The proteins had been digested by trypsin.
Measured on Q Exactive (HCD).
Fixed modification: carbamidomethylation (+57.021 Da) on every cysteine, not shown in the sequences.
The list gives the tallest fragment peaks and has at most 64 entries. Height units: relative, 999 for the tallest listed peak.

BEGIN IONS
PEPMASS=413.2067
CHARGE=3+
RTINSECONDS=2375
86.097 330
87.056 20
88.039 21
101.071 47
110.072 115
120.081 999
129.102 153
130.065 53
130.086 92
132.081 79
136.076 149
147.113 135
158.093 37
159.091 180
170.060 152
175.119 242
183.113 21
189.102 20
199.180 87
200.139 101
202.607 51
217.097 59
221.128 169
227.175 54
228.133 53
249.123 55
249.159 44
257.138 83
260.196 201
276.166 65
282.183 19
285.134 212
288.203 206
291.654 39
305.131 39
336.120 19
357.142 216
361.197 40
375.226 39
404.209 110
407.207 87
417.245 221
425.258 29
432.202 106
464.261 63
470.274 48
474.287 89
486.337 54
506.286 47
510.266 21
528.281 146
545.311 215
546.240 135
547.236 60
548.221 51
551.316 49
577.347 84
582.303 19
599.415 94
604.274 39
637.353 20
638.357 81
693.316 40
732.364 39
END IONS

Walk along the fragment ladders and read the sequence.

A precursor at m/z 413.2067 with charge 3+ means a neutral mass of 1236.598 Da.

y series | from C-terminus | start H2O + H+ (19.018):
y1 175.119: +156.101 = R
y2 288.203: +113.084 = L/I
y3 417.245: +129.042 = E
y4 545.311: +128.066 = Q
From the final y ion to the whole peptide (MH+): 692.29 = a gap (residues unknown)

Here is the b series, read from the N-terminus and starting from a proton (1.007):
b2 285.134: +284.127 = a gap that could be F + H
b3 432.202: +147.068 = F
b4 546.240: +114.038 = N
b5 693.316: +147.076 = F

Reading, N- to C-terminus: [284.127 Da]FNFQELR (unresolved stretches are given as masses). Leu and Ile weigh the same, so both are written L.

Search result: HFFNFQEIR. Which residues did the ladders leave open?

Gap 284.127 -> HF (284.127)
Whole peptide: calculated 1236.604 Da, measured 1236.598.

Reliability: fairly high
Marked peaks:
- 120.081: immonium F
- 86.097: immonium L/I
- 175.119: y1
- 417.245: y3
- 545.311: y4
- 285.134: b2
- 288.203: y2
- 528.281: y4-NH3
- 546.240: b4
- 110.072: immonium H
- 404.209: a3
- 432.202: b3
- 407.207: p-H2O^3+
- 257.138: a2
- 101.071: immonium Q
- 693.316: b5
- 158.093: y1-NH3
- 87.056: immonium N